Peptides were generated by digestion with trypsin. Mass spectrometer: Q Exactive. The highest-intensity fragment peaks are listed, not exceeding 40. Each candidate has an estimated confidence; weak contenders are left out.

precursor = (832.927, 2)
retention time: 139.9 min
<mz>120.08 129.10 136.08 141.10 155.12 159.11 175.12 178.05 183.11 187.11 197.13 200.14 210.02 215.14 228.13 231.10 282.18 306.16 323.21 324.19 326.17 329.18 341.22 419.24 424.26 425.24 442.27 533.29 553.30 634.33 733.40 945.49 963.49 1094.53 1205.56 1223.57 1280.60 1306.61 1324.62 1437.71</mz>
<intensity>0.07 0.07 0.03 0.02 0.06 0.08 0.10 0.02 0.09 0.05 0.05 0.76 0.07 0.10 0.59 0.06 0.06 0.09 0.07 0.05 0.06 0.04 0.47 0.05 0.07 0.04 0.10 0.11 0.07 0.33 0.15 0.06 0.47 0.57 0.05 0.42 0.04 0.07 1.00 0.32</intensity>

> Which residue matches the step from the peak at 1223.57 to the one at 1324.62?
It works out to 101.05, which fits threonine (T) (residue mass 101.05).

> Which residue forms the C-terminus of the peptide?
R, that is, arginine.

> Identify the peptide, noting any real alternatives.
NLLTEMETVTNIMR
Confidence in the match: very likely

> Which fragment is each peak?
175.12 y1
197.13 internal LT-H2O
200.14 a2
215.14 internal LT
228.13 b2
231.10 internal TE
306.16 y2
323.21 b3-H2O
324.19 b3-NH3
329.18 internal TNI
341.22 b3
419.24 y3
424.26 b4-H2O
425.24 b4-NH3
442.27 b4
533.29 y4
553.30 b5-H2O
634.33 y5
733.40 y6
945.49 y8-H2O
963.49 y8
1094.53 y9
1205.56 y10-H2O
1223.57 y10
1306.61 y11-H2O
1324.62 y11
1437.71 y12

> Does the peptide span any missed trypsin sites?
Count: 0.